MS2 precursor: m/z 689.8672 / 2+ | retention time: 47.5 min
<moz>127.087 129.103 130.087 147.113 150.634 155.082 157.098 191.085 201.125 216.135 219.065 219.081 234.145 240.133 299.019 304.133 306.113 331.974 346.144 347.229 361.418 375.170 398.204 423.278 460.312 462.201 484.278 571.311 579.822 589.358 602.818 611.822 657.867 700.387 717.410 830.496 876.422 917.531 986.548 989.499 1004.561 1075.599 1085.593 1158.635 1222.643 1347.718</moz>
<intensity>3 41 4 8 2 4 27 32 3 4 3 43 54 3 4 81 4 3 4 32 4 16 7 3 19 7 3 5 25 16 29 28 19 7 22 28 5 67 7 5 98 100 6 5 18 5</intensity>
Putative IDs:
1) GVM(+15.99)ASSLQELISK | confident, 99%
Modifications: oxidation on M3
Calculated monoisotopic mass: 1377.7174 Da
Precursor error: +1.8 ppm
Share of listed intensity explained: 94%
Cleavages seen: 11 of 12
From protein: Lipid transferase CIDEA (CIDEA, O60543)
Position in protein: 49-61
Neutral mass: 1377.720 Da
Stretches of unproven order: G1-V2
Matched peaks:
m/z 1075.599: y10
m/z 1004.561: y9
m/z 304.133: b3
m/z 917.531: y8
m/z 234.145: y2
m/z 219.081: int(M(+15.99)A)
m/z 129.103: a2
m/z 191.085: int(M(+15.99)A-CO)
m/z 347.229: y3
m/z 602.818: y11-H2O^2
m/z 830.496: y7
m/z 611.822: y11^2
m/z 157.098: b2
m/z 579.822: y11-CH4SO^2
m/z 717.410: y6
m/z 657.867: p-CH4SO^2
m/z 460.312: y4
m/z 1222.643: y11
m/z 375.170: b4
m/z 589.358: y5
m/z 147.113: y1
m/z 986.548: y9-H2O
m/z 700.387: y6-NH3
m/z 462.201: b5
m/z 398.204: b5-CH4SO
m/z 1158.635: y11-CH4SO
m/z 306.113: int(M(+15.99)AS)
m/z 216.135: y2-H2O
m/z 130.087: y1-NH3
m/z 484.278: int(LQEL)
m/z 240.133: b3-CH4SO
m/z 201.125: int(SL)

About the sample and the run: Sample organism: Homo sapiens. Digestion protease: trypsin. Precursor fragmentation: HCD.